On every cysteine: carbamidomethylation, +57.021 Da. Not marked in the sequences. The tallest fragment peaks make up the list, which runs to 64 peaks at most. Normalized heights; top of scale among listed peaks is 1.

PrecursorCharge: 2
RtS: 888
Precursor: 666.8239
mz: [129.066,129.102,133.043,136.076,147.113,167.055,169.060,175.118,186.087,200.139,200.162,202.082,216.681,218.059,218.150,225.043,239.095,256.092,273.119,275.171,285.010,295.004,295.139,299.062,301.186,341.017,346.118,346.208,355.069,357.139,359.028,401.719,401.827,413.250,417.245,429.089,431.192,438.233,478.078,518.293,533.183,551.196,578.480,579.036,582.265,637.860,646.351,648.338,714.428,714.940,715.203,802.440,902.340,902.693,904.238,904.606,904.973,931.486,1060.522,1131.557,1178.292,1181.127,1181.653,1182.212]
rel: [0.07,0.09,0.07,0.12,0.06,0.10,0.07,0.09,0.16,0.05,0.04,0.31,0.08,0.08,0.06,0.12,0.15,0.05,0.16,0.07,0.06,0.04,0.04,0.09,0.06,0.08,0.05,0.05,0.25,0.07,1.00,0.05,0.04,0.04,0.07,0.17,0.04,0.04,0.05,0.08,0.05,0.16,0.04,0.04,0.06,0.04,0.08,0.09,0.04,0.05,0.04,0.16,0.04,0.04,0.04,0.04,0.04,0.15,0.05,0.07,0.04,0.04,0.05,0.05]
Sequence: SNAEEGVQTAQAK
Reliability: 99%
Molecular formula: C53H89N17O23
Precursor error: +1.1 ppm
Share of listed intensity explained: 25%
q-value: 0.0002
Protein's organism: Phaffia rhodozyma
Precursor neutral mass: 1331.633 Da
Peak identities: y1 147.113, y2 218.150, y3 346.208, y4 417.245, y5 518.293, y6 646.351, y8 802.440, y9 931.486, y10 1060.522, y11 1131.557, b2 202.082, b3 273.119, y1-H2O 129.102, y2-H2O 200.139, b3-NH3 256.092

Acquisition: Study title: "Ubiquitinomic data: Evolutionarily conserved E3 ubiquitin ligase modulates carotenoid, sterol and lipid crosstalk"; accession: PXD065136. The sample under study is from Phaffia rhodozyma. Digestion: trypsin. Fragment spectra were generated by HCD and measured on Q Exactive HF-X.